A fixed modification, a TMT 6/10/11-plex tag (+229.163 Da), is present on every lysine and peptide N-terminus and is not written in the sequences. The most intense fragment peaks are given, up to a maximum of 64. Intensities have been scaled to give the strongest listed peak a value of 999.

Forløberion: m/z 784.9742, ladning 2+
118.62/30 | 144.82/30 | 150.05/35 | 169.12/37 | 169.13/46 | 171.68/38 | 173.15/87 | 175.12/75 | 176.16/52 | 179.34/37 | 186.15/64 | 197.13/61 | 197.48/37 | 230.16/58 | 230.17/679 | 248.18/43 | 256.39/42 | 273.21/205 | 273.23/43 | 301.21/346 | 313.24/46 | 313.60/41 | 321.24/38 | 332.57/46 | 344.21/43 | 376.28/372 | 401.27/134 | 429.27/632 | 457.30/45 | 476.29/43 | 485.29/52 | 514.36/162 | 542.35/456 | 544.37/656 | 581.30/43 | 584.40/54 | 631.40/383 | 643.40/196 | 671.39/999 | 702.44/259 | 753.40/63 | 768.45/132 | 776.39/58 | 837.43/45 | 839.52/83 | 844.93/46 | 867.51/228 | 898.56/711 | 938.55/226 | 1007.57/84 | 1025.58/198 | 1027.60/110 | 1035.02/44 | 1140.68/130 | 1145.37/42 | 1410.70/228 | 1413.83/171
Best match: AQLEPVASPAK
Reliability: almost certain, 99%
Other contenders: none found
Theoretical neutral mass: 1567.9339 Da; Cleavages seen: 9 of 10; Protein's organism: Canis lupus; Residues the ladder does not order: P9-A10
Fragment assignments: internal PV-CO (169.13), internal PV (197.13), whole tag (230.17), a1 (273.21), b1 (301.21), y1 (376.28), a2 (401.27), b2 (429.27), a3 (514.36), b3 (542.35), y3 (544.37), y4 (631.40), a4 (643.40), b4 (671.39), y5 (702.44), b5 (768.45), a6 (839.52), b6 (867.51), y7 (898.56), b7 (938.55), b8-H2O (1007.57), b8 (1025.58), y8 (1027.60), y9 (1140.68)

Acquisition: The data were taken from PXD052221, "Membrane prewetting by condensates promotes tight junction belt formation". Organism of origin: Canis lupus familiaris. The sample: strain: MDCK-II. Proteins were cut into peptides with trypsin. What were the spectra measured on? Orbitrap Fusion Lumos.